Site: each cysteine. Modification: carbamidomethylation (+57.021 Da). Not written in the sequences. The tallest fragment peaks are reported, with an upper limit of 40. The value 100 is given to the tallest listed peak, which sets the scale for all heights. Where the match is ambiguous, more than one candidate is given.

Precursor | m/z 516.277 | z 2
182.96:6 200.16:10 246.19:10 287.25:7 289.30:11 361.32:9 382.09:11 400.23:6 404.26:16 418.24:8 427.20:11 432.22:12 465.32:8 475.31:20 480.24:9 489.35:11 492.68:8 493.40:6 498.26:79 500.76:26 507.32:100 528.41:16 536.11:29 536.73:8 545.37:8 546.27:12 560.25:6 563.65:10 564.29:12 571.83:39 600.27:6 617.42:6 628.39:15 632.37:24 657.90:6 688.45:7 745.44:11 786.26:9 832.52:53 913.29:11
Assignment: AQSLSIAN(+0.98)AR
Match confidence: high, 99%
Modifications: deamidation on N8 | Matched intensity: 39% | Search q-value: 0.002 | Source protein: Spider silk-constituting element SpiCE-NMi1 (SpiCE-NMi1, A0A8X6WI55) | Location: 906-915 | Taxon: Trichonephila clavipes | Precursor neutral mass: 1030.539 Da | Stretches of unproven order: A1-Q2, A9-R10
Annotated peaks: 246.19 = y2, 361.32 = y3, 432.22 = y4, 545.37 = y5, 632.37 = y6, 745.44 = y7, 832.52 = y8, 200.16 = b2, 287.25 = b3, 400.23 = b4, 600.27 = b6, 182.96 = b2-NH3, 507.32 = precursor-H2O++

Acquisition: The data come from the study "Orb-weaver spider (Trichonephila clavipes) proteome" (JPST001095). Source species: Trichonephila clavipes. Cleaved with trypsin. The spectra were recorded on LTQ Orbitrap. Fragment tolerance: 0.5 m/z.